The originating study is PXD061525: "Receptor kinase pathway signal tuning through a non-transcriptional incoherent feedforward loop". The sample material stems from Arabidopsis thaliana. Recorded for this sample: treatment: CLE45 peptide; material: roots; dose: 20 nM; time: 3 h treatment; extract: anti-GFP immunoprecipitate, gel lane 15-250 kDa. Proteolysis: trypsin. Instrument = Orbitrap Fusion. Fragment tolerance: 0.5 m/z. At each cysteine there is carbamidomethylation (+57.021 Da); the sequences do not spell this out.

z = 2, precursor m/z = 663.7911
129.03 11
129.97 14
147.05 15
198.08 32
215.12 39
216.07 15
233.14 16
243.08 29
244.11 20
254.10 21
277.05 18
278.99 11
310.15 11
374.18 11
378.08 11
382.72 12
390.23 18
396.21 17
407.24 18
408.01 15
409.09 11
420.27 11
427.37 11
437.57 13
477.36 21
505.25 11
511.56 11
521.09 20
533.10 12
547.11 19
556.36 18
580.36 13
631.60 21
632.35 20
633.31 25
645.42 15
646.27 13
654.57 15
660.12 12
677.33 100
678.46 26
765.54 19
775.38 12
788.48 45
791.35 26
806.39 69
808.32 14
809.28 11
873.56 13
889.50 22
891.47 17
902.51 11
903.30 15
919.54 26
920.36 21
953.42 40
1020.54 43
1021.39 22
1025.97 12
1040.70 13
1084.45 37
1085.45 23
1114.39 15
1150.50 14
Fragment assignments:
mz,ion
129.03,y1-H2O
147.05,y1
215.12,a2
243.08,b2
374.18,b3
420.27,y4
477.36,y8²⁺
521.09,b4
580.36,y5
677.33,y6
678.46,y6 M+1
806.39,y7
953.42,y8
1084.45,y9
1085.45,y9 M+1
Putative IDs:
#1 LEMM[+15.9949]EPCSSVK (highly likely, 95%)
Elemental formula: C53H91N13O20S3 | Intensity explained: 35% | Cleavages seen: 7 of 10 | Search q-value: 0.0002 | Precursor neutral mass: 1325.568 Da | Order taken from the database: L1-E2, S8-V10